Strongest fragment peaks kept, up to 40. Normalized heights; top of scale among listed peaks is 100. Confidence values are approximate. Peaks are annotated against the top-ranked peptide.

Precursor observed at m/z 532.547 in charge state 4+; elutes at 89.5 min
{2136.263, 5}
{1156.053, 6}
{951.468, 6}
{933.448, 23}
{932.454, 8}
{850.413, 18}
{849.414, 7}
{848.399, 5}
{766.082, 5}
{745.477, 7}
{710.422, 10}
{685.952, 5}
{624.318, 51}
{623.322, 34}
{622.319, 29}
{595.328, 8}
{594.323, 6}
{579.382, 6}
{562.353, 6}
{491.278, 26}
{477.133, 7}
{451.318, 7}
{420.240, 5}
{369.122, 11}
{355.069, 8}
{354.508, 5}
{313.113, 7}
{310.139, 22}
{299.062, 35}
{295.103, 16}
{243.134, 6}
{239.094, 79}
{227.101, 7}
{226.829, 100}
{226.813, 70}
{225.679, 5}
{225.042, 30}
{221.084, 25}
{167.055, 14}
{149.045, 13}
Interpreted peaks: 451.318 [y1], 491.278 [b2], 562.353 [y2-NH3], 579.382 [y2], 594.323 [a3], 622.319 [b3], 710.422 [y3], 848.399 [b5]
Best candidate: [TMTpro]-GEMPETLLEIMQK[TMTpro] (probable)
Modifications: a TMTpro tag on the N-terminus and a TMTpro tag on K13
Calculated mass: 2126.1612 Da
Backbone bonds with an ion: 6 of 12
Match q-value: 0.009
Observed mass: 2126.159 Da
Residues whose order the peaks leave open: G1-E2, P4-E5, T6-I10

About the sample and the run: The enzyme used for digestion was trypsin. Spectrometer: Orbitrap Fusion Lumos.